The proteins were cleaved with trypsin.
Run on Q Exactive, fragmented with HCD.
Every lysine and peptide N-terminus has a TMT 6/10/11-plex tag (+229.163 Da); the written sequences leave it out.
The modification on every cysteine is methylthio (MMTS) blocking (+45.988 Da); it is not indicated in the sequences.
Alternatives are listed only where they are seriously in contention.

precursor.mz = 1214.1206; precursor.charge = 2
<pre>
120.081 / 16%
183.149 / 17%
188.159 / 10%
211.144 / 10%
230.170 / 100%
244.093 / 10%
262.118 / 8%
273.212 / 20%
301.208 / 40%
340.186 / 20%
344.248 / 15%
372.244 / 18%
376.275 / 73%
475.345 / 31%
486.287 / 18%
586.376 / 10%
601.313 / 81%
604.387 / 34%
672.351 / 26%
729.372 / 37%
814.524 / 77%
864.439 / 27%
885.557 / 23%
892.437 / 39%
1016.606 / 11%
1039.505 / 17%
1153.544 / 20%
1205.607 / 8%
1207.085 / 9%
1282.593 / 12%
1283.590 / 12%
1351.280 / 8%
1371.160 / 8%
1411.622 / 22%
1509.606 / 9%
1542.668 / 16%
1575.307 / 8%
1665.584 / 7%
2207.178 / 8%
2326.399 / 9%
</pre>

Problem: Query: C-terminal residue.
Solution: Lysine [K].

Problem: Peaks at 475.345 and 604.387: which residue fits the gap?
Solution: It works out to 129.042, which fits glutamate (E) (residue mass 129.043).

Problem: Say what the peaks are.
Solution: 376.275 y1 +K, 475.345 y2 +V, 604.387 y3 +E, 814.524 y5 +PI, 885.557 y6 +A, 1016.606 y7 +M, 301.208 b1 +A, 372.244 b2 +A, 486.287 b3 +N, 601.313 b4 +D, 672.351 b5 +A, 729.372 b6 +G, 892.437 b7 +Y, 1039.505 b8 +F, 1153.544 b9 +N, 1282.593 b10 +E, 1411.622 b11 +E, 1542.668 b12 +M, 586.376 y3-H2O, 273.212 a1, 344.248 a2, 864.439 a7, 1205.607 prec-NH3^2, 183.149 internal PI-CO, 211.144 internal PI, 244.093 internal NE, 262.118 internal FN, 340.186 internal PIE, 120.081 Imm-F, 230.170 intact tag, 1283.590 b10 M+1

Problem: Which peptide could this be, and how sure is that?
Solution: AANDAGYFNEEMAPIEVK (prob. 0.99)

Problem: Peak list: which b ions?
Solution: b1, b2, b3, b4, b5, b6, b7, b8, b9, b10, b11 and b12.

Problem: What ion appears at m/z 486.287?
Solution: It is b3 at m/z 486.287: the first 3 residues (AAN), charge 1+.